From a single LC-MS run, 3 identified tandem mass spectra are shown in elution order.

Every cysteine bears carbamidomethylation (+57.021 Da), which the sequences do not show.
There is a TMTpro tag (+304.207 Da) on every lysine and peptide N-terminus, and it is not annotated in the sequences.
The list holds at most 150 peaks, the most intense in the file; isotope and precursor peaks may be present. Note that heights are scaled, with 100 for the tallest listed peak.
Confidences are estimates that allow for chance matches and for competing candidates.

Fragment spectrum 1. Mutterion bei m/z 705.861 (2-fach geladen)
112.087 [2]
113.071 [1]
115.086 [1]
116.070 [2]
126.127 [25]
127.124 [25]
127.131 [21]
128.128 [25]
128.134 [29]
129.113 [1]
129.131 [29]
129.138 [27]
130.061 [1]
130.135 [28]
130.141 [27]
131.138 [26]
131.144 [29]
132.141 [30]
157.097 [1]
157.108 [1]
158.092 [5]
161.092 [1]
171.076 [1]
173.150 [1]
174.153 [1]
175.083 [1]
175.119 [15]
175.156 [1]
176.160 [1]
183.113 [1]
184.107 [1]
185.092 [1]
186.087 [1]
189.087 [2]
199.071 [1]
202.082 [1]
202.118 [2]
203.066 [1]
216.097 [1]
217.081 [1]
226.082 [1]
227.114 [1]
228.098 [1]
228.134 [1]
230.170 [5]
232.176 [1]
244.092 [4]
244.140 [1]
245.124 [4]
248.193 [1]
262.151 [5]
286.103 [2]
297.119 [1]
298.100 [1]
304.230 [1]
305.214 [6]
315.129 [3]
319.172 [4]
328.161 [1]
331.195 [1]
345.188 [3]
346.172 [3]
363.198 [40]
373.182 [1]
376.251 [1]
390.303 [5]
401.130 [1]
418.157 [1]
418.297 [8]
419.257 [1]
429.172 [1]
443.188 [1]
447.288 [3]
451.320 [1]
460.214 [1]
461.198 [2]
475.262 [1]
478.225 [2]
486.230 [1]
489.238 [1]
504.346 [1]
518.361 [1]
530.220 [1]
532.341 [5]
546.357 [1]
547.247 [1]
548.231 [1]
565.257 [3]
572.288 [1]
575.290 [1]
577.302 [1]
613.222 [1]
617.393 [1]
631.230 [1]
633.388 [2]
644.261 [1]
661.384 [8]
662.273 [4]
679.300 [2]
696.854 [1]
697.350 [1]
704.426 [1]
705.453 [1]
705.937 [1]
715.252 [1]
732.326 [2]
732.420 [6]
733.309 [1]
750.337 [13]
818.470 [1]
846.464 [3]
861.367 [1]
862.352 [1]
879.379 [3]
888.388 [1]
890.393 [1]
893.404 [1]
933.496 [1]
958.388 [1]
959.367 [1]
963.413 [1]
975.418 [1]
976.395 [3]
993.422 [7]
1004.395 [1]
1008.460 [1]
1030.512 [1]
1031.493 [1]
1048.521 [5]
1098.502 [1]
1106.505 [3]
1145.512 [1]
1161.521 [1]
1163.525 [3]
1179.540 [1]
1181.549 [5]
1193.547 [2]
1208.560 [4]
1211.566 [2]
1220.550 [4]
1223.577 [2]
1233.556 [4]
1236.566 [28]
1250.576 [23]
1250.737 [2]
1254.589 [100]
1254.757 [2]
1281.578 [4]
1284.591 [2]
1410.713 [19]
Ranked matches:
#1 LNEANSDTSR [99%]
Taxon: Mus musculus
Fragment matches: 112.087 Imm-R-NH3, 126.127 reporter, 127.124 reporter, 127.131 reporter, 128.128 reporter, 128.134 reporter, 129.113 Imm-R, 129.131 reporter, 129.138 reporter, 130.135 reporter, 130.141 reporter, 131.138 reporter, 131.144 reporter, 132.141 reporter, 157.108 y(1)-H2O, 158.092 y(1)-NH3, 175.119 y(1), 244.140 y(2)-H2O, 245.124 y(2)-NH3, 262.151 y(2), 297.119 internal NEA-H2O, 305.214 tag ion, 315.129 internal NEA, 345.188 y(3)-H2O, 346.172 y(3)-NH3, 363.198 y(3), 390.303 a(1), 418.157 internal NSDT, 418.297 b(1), 429.172 internal NEAN, 460.214 y(4)-H2O, 461.198 y(4)-NH3, 478.225 y(4), 504.346 a(2), 532.341 b(2), 547.247 y(5)-H2O, 548.231 y(5)-NH3, 565.257 y(5), 633.388 a(3), 661.384 b(3), 662.273 y(6)-NH3, 679.300 y(6), 696.854 parent-H2O^2+, 697.350 parent-H2O^2+ iso1, 704.426 a(4), 732.326 y(7)-H2O, 732.420 b(4), 733.309 y(7)-NH3, 750.337 y(7), 818.470 a(5), 846.464 b(5), 861.367 y(8)-H2O, 862.352 y(8)-NH3, 879.379 y(8), 933.496 b(6), 975.418 y(9)-H2O, 976.395 y(9)-NH3, 993.422 y(9), 1030.512 b(7)-H2O, 1031.493 b(7)-NH3, 1048.521 b(7), 1410.713 parent

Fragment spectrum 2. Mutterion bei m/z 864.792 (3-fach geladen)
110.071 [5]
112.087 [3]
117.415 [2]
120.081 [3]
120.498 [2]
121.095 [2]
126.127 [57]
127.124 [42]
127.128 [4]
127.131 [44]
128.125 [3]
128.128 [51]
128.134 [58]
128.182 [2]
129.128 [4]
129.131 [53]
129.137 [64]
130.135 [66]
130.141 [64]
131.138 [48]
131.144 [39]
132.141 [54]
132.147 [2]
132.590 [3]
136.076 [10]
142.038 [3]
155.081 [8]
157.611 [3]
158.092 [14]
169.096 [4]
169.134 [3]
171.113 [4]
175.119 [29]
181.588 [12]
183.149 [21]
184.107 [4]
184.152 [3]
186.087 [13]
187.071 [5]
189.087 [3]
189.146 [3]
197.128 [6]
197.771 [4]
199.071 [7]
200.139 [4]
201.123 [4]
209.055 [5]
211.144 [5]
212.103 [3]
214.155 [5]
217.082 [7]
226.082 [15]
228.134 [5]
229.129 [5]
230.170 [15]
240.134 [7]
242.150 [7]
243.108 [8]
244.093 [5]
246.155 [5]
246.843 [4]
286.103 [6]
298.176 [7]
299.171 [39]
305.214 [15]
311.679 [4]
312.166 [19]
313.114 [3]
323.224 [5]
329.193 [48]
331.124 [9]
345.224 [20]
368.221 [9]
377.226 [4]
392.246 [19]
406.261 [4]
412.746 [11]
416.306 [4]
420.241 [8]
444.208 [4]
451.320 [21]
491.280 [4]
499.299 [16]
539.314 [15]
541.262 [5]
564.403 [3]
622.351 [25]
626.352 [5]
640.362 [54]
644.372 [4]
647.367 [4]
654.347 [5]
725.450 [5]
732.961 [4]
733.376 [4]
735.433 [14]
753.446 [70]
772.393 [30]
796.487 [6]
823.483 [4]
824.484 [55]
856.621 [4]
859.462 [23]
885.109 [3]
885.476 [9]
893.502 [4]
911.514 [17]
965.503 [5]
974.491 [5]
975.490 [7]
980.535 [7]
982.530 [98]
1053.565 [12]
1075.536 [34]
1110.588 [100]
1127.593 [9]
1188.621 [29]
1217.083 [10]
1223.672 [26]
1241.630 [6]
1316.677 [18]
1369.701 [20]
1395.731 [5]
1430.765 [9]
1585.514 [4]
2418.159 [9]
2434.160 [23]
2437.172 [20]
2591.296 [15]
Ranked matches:
#1 SFTLASSENQLGAPISGEGLPGR [99%]
Taxon: Mus musculus
Fragment matches: 112.087 Imm-R-NH3, 120.081 Imm-F, 126.127 reporter, 127.124 reporter, 127.128 reporter, 127.131 reporter, 128.125 reporter, 128.128 reporter, 128.134 reporter, 129.128 reporter, 129.131 reporter, 129.137 reporter, 130.135 reporter, 130.141 reporter, 131.138 reporter, 131.144 reporter, 132.141 reporter, 132.147 reporter, 155.081 internal PG, 158.092 y(1)-NH3, 169.096 internal AP, 171.113 internal LG, 175.119 y(1), 183.149 internal PI-CO, 184.152 internal PI-CO iso1, 187.071 internal GE, 189.087 internal SE-CO, 199.071 internal SE-H2O, 201.123 internal IS, 211.144 internal PI, 214.155 internal QL-CO, 217.082 internal SE, 226.082 internal EN-H2O, 242.150 internal QL, 243.108 internal NQ, 244.093 internal EN, 298.176 internal PIS, 299.171 internal QLG, 305.214 tag ion, 312.166 y(3)-NH3, 313.114 internal SEN-H2O, 329.193 y(3), 331.124 internal SEN, 392.246 b(1), 499.299 y(5), 539.314 b(2), 541.262 internal PISGEG, 622.351 b(3)-H2O, 640.362 b(3), 725.450 a(4), 735.433 b(4)-H2O, 753.446 b(4), 772.393 y(8), 796.487 a(5), 824.484 b(5), 885.476 y(9), 893.502 b(6)-H2O, 911.514 b(6), 965.503 y(10)-NH3, 980.535 b(7)-H2O, 982.530 y(10), 1053.565 y(11), 1110.588 y(12), 1127.593 b(8), 1223.672 y(13), 1241.630 b(9), 1369.701 b(10)

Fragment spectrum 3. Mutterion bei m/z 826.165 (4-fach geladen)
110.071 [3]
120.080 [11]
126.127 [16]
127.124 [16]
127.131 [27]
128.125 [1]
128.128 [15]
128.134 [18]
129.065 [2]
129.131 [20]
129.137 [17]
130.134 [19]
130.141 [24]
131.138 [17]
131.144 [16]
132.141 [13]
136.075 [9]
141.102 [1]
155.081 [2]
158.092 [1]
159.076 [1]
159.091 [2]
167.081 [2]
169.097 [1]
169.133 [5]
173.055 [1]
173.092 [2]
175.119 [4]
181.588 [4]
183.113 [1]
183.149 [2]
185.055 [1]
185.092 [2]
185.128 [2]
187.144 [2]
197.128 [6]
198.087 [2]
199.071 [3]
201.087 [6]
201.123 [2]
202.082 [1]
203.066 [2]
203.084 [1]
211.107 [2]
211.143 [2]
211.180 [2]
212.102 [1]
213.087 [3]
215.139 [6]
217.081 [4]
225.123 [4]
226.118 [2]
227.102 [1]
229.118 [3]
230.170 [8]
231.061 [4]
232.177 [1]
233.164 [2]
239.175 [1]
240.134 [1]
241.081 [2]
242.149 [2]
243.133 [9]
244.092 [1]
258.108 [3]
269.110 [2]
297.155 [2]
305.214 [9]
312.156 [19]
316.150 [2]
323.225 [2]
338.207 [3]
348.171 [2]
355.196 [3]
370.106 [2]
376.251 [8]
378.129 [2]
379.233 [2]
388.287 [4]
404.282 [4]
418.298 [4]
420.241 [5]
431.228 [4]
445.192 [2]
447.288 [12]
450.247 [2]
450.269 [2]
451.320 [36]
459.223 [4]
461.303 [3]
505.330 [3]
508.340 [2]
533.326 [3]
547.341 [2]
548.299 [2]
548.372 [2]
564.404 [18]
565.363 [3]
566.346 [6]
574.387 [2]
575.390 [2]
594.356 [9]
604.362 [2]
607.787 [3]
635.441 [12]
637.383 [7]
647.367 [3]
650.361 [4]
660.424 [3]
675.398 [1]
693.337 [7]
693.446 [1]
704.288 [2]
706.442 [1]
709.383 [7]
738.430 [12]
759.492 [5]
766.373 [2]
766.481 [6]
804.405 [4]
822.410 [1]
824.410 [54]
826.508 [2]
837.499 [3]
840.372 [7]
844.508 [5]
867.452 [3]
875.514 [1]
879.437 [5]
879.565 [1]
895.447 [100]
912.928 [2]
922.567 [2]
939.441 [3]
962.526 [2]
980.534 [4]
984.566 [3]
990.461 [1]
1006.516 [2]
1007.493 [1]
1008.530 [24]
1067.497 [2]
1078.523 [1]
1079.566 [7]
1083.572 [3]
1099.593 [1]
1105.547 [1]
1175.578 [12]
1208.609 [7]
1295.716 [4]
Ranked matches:
#1 DASDM[+15.9949]VQFINSILDGTVPAQGGDSIFQR [90%]
Taxon: Mus musculus
Fragment matches: 120.080 Imm-F, 126.127 reporter, 127.124 reporter, 127.131 reporter, 128.125 reporter, 128.128 reporter, 128.134 reporter, 129.131 reporter, 129.137 reporter, 130.134 reporter, 130.141 reporter, 131.138 reporter, 131.144 reporter, 132.141 reporter, 158.092 y(1)-NH3, 175.119 y(1), 305.214 tag ion, 420.241 b(1), 450.247 y(3), 650.361 y(5), 693.337 b(4), 804.405 y(7)-H2O, 822.410 y(7), 840.372 b(5), 879.437 y(8), 939.441 b(6), 990.461 y(9)-NH3, 1007.493 y(9), 1067.497 b(7), 1078.523 y(10), 1175.578 y(11)

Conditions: Sampled organism(s): Mus musculus. Digestion: trypsin. Source instrument: Orbitrap Fusion Lumos.